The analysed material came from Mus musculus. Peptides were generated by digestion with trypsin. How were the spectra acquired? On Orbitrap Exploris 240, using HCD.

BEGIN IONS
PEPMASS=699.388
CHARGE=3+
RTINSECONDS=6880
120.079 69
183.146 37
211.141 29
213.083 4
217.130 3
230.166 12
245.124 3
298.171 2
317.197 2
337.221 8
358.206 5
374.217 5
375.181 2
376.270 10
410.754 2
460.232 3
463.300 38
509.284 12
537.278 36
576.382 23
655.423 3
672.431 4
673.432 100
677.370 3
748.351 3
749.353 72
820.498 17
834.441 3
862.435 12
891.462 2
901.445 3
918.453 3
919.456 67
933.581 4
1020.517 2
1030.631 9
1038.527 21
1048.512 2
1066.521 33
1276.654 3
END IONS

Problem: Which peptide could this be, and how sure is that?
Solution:
* [TMT6plex]-SGYPDIGFPLFPLSK[TMT6plex] (0.99)

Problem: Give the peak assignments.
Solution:
120.079: Imm-F
183.146: internal PL-CO
211.141: internal PL
213.083: internal PD
217.130: internal FP-CO
230.166: tag ion
245.124: internal FP
298.171: internal PLS
317.197: b1
337.221: y4++
358.206: internal FPL
374.217: b2
376.270: y1
410.754: y5++
463.300: y2
509.284: a3
537.278: b3
576.382: y3
655.423: y4-H2O
673.432: y4
749.353: b5
820.498: y5
834.441: a6
862.435: b6
891.462: a7
901.445: b7-H2O
919.456: b7
933.581: y6
1030.631: y7
1038.527: a8
1048.512: b8-H2O
1066.521: b8
1276.654: b10